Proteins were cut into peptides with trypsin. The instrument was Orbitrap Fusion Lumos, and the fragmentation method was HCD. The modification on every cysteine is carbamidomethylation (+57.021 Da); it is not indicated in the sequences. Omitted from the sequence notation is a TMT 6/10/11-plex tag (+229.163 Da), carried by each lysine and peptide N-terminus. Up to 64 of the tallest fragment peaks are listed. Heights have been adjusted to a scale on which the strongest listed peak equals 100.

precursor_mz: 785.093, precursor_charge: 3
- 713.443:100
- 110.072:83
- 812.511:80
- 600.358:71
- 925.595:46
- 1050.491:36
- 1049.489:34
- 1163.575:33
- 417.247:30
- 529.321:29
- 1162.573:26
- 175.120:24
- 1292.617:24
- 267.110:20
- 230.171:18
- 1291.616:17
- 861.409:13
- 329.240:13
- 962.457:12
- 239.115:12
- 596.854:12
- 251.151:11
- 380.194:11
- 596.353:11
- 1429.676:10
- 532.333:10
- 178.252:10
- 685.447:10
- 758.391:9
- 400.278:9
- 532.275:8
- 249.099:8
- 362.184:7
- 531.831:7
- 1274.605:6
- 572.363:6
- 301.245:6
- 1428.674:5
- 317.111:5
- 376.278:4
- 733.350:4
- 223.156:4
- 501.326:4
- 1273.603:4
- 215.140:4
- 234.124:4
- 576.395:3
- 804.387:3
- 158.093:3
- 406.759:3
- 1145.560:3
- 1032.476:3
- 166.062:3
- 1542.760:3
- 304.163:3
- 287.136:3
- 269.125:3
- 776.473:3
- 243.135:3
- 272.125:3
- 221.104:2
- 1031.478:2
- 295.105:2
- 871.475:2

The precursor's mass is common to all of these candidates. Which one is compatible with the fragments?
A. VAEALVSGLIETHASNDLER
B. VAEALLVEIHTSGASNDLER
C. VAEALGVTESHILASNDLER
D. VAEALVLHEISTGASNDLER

Option D. Matched b and y ions: 12 for A, 15 for B, 11 for C and 21 for D.

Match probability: 0.99
Labelled peaks:
m/z 110.072: imm H
m/z 158.093: y1-NH3
m/z 175.120: y1
m/z 215.140: int EI-CO
m/z 223.156: int LH-CO
m/z 230.171: whole tag
m/z 239.115: int HE-CO
m/z 243.135: int EI
m/z 249.099: int HE-H2O
m/z 251.151: int LH
m/z 267.110: int HE
m/z 272.125: int AEA
m/z 287.136: y2-NH3
m/z 301.245: a1
m/z 304.163: y2
m/z 317.111: int SND
m/z 329.240: b1
m/z 362.184: int LHE-H2O
m/z 380.194: int LHE
m/z 400.278: b2
m/z 417.247: y3
m/z 501.326: a3
m/z 529.321: b3
m/z 531.831: b8++
m/z 532.275: y4
m/z 572.363: a4
m/z 596.353: b9++
m/z 596.854: b9++ isotope
m/z 600.358: b4
m/z 685.447: a5
m/z 713.443: b5
m/z 733.350: y6
m/z 804.387: y7
m/z 812.511: b6
m/z 861.409: y8
m/z 925.595: b7
m/z 962.457: y9
m/z 1031.478: y10-H2O
m/z 1049.489: y10
m/z 1050.491: y10 isotope
m/z 1162.573: y11
m/z 1163.575: y11 isotope
m/z 1273.603: y12-H2O
m/z 1291.616: y12
m/z 1292.617: y12 isotope
m/z 1428.674: y13